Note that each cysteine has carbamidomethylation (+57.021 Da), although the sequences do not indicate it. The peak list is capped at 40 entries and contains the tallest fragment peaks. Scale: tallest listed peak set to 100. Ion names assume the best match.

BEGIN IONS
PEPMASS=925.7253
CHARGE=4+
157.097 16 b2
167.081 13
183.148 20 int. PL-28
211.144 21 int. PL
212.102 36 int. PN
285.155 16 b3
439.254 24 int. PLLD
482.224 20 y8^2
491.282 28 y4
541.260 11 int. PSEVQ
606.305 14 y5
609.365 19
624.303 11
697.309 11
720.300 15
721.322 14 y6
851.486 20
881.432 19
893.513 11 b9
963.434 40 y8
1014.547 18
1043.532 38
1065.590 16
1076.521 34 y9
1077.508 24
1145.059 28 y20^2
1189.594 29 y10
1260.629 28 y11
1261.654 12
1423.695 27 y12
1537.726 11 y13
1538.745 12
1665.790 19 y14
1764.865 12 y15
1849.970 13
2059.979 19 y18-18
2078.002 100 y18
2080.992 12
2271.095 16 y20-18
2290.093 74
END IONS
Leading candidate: GVQPLLDAVLEYLPNPSEVQNYAILNQDDSKEK
ID confidence: 0.99
PTMs: none | Calculated monoisotopic mass: 3698.8679 Da | Share of listed intensity explained: 64% | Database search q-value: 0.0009 | Protein: Elongation factor G, mitochondrial (Gfm1, G3I518) | Position in protein: 306-338 | Taxon: Cricetulus griseus | Precursor neutral mass: 3698.872 Da

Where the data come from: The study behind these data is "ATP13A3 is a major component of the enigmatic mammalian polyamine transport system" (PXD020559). The sample was obtained from Cricetulus griseus. The sample: strain: CHO cells; material: cells; extract: membrane fraction. The proteins were cleaved with trypsin. Tandem mass spectra were obtained on Q Exactive HF. Fragment m/z values are singly charged equivalents where a charge could be assigned, and as recorded otherwise.